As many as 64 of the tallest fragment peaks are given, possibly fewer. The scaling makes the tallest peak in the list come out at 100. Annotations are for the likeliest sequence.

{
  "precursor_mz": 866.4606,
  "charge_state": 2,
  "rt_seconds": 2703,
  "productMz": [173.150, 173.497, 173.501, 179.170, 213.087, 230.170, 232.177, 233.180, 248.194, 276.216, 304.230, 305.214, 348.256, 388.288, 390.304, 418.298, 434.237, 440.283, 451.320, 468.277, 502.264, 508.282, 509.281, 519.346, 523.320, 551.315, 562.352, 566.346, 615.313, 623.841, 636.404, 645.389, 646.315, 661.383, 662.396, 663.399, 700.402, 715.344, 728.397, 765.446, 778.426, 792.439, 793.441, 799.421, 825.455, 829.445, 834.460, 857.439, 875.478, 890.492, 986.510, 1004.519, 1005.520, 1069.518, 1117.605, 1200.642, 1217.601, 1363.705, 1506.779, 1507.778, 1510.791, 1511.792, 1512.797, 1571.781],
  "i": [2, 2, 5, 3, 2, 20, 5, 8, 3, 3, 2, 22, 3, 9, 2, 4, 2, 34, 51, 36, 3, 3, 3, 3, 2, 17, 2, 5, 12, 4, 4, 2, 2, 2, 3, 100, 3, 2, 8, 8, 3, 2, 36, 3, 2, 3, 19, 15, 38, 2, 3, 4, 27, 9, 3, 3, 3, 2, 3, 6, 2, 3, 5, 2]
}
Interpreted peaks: 451.320 = y1 +K(tmtpro), 566.346 = y2 +D, 663.399 = y3 +P, 778.426 = y4 +D, 875.478 = y5 +P, 1004.519 = y6 +E, 1117.605 = y7 +L, 468.277 = b1 +(tmtpro)-Y, 615.313 = b2 +M(ox), 728.397 = b3 +L, 857.439 = b4 +E, 1069.518 = b6 +PD, 645.389 = y3-H2O, 986.510 = y6-H2O, 1200.642 = y8-CH4SO, 551.315 = b2-CH4SO, 793.441 = b4-CH4SO, 890.492 = b5-CH4SO, 1005.520 = b6-CH4SO, 1217.601 = b8-CH4SO, 440.283 = a1, 700.402 = a3, 829.445 = a4, 834.460 = parent-CH4SO++, 213.087 = int. PD, 305.214 = cleaved tag
Call: (tmtpro)-YM(ox)LEPDPDK(tmtpro), confident
Modified residues: a TMTpro tag on the N-terminus, oxidation on M2 and a TMTpro tag on K9
Calculated monoisotopic mass: 1730.9046 Da
Bonds covered: 8 of 8
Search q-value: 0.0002
Order not fixed by the main ion series: none

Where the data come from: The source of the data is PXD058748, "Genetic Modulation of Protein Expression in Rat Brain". Organism(s): Rattus norvegicus. Conditions of this sample: material: whole brain. The proteins underwent trypsin digestion. The peptide ions were fragmented by HCD; the mass spectrometer was Orbitrap Fusion.